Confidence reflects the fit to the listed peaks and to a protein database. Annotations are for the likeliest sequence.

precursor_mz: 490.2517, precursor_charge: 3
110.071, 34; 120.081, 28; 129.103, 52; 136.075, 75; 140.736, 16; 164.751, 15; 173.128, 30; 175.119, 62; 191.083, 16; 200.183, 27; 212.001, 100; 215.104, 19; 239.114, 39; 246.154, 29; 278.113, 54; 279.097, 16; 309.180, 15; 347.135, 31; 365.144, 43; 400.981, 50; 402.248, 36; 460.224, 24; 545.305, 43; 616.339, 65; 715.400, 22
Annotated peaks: 175.12: y1 +R, 402.25: y3 +IN, 545.31: y4 +E[Methyl], 616.34: y5 +A, 715.40: y6 +V, 239.11: b2 +TH, 110.07: immonium H
Call: THDVEATVAE[Methyl]INR
Assignment confidence: 90%
Mods: methylation on E10
Calculated mass: 1467.7318 Da
Precursor mass error: +1.0 ppm
Explained intensity: 32%
Backbone bonds with an ion: 6 of 12
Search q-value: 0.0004
Protein match: 4-hydroxy-3-methylbut-2-en-1-yl diphosphate synthase (flavodoxin) (ispG, P54482)
Taxon: Bacillus subtilis
Precursor neutral mass: 1467.733 Da

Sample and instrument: Sample origin: Bacillus subtilis subsp. subtilis str. 168. Sample details: strain: 168. Protease used: trypsin. The experiment used Q Exactive as its mass spectrometer.